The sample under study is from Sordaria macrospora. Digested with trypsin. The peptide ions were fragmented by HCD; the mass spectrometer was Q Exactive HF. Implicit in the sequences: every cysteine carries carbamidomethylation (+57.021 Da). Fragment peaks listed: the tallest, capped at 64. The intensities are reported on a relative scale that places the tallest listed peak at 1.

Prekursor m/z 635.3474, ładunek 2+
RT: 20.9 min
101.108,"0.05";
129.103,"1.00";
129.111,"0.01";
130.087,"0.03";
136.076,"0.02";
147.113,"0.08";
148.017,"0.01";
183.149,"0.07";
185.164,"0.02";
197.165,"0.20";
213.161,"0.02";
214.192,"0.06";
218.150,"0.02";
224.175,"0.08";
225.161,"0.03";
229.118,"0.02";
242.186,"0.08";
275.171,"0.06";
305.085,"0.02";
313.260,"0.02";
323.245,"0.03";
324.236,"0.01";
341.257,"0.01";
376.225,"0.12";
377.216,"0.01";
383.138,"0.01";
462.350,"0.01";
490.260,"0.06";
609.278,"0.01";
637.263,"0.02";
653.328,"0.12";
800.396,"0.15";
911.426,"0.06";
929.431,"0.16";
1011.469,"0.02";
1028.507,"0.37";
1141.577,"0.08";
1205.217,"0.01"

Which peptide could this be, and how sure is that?
KIVEFYNTGAK
P(correct): 99%

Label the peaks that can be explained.
101.108: a1, 129.103: y1-18, 130.087: y1-17, 136.076: immonium Y, 147.113: y1, 185.164: internal IV-28, 213.161: internal IV, 214.192: a2, 218.150: y2, 224.175: b2-18, 225.161: b2-17, 229.118: internal VE, 242.186: b2, 275.171: y3, 313.260: a3, 323.245: b3-18, 341.257: b3, 376.225: y4, 490.260: y5, 653.328: y6, 800.396: y7, 911.426: y8-18, 929.431: y8, 1011.469: y9-17, 1028.507: y9, 1141.577: y10

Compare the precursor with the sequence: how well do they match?
The calculated m/z comes out at 635.3455, for an error of +3.0 ppm.

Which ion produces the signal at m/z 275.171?
You are looking at y3 at m/z 275.171, which corresponds to the last 3 residues (GAK), charge 1+.